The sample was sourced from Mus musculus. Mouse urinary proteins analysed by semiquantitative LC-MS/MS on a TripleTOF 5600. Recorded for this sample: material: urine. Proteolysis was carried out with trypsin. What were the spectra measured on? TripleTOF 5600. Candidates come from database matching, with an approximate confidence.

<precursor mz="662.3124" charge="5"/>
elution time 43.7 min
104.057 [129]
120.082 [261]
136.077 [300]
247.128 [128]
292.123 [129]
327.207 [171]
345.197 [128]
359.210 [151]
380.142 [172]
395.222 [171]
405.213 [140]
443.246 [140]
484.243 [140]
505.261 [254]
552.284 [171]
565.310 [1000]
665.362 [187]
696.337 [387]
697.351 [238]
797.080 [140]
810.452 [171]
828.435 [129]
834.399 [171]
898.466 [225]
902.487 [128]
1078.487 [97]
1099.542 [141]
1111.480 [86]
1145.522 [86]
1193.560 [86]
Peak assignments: Imm-F (120.082) | Imm-Y (136.077) | b3 (380.142) | y7++ (405.213) | y5 (565.310) | y6 (696.337)
Assignment: TDYDNFLM(ox)AHLINEKDGETFQLMGLYGR
Reliability: tentative, 55%
Could also be: something else - tentative, 45%